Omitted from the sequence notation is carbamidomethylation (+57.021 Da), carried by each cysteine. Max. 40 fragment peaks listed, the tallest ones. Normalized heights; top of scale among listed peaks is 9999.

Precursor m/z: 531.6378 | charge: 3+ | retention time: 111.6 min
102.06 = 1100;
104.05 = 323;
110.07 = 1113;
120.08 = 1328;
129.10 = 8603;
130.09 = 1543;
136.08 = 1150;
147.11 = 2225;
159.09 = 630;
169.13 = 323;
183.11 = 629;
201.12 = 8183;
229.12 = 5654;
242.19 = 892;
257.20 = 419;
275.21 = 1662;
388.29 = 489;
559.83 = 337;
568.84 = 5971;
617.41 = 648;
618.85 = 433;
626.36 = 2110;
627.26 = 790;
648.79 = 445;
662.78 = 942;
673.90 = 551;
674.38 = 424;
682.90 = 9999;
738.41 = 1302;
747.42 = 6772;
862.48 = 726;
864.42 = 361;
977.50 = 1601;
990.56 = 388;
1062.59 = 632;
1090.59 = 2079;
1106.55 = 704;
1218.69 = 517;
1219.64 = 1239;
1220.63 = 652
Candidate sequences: {"VELDSRYLSAALKK": "99%"}
Explained intensity: 78%
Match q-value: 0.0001
Source protein: BAR/IMD domain-containing adapter protein 2 (BAIAP2, Q9UQB8)
Residues: 109-122
Species: Homo sapiens
Neutral mass: 1591.892 Da
Peak identities: imm. E = 102.06, y1-18 = 129.10, y1-17 = 130.09, imm. Y = 136.08, y1 = 147.11, a2 = 201.12, b2 = 229.12, int. LK = 242.19, y2-18 = 257.20, y2 = 275.21, y3 = 388.29, y10-18^2+ = 559.83, y10^2+ = 568.84, y11^2+ = 626.36, y12-18^2+ = 673.90, y12-17^2+ = 674.38, y12^2+ = 682.90, y13-18^2+ = 738.41, y13^2+ = 747.42

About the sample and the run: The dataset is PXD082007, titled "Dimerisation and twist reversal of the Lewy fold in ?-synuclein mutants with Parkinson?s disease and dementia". The sample comes from Homo sapiens. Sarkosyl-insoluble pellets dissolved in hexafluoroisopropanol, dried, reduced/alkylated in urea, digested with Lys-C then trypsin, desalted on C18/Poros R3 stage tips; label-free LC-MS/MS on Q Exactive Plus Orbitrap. The sample: material: brain; extract: sarkosyl-insoluble fraction; clinical group: Parkinson's disease; method: label-free LC-MS/MS, Q Exactive Plus. Proteolysis was carried out with trypsin. The fragments were produced by HCD.